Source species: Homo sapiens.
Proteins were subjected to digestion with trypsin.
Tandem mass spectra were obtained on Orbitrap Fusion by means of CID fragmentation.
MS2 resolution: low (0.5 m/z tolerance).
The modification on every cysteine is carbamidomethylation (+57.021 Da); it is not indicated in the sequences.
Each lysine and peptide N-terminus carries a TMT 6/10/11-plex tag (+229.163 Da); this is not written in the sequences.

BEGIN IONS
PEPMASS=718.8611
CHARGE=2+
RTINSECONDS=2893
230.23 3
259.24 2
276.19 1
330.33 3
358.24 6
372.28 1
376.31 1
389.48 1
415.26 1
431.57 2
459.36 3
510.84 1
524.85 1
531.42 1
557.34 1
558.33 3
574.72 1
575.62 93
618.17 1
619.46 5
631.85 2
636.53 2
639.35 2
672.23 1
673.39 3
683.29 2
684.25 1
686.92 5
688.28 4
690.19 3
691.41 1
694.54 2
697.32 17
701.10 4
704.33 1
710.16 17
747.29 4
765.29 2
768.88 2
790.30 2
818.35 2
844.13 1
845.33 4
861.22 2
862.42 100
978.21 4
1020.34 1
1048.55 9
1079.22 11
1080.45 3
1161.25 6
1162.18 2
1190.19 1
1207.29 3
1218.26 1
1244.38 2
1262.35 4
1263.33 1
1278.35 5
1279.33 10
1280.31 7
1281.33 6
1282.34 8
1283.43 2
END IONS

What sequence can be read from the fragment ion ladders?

For precursor m/z 718.8611 and charge 2+: neutral mass 1435.708 Da.

Reading the y ions from the C-terminus, with water plus a proton (19.018) as the start:
y(n) 575.62: +556.60 = an unassigned stretch
y(n) 690.19: +114.57 = D
y(n) 818.35: +128.16 = Q
y(n) 978.21: +159.86 = C(+57.02)
y(n) 1079.22: +101.01 = T
What is left from the last y ion to MH+: 357.49 = Q with the terminal +229.16

The b ions, taken from the N-terminus, build up from a proton (1.007):
b1 358.24: +357.23 = Q with the terminal +229.16
b2 459.36: +101.12 = T
b3 619.46: +160.10 = C(+57.02)
b4 747.29: +127.83 = Q
b5 862.42: +115.13 = D
b6 1048.55: +186.13 = W
b8 1262.35: +213.80 = perhaps D + V, or L/I + T (order unknown)
From: last b ion; to: whole peptide (MH+ - H2O); difference: 156.35 = R

The steps fix QTCQDW[213.80 Da]R, where a mass stands for residues that they leave open.

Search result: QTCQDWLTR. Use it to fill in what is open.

213.80: LT, 214.132 by calculation
The peptide's calculated mass is 1435.708 Da.

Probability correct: 0.99
Fragment ions: [(330.33, "a1"), (358.24, "b1"), (459.36, "b2"), (558.33, "y4-17"), (575.62, "y4"), (619.46, "b3"), (673.39, "y5-17"), (690.19, "y5"), (747.29, "b4"), (818.35, "y6"), (845.33, "b5-17"), (862.42, "b5"), (978.21, "y7"), (1048.55, "b6"), (1079.22, "y8"), (1262.35, "b8"), (1263.33, "b8 13C")]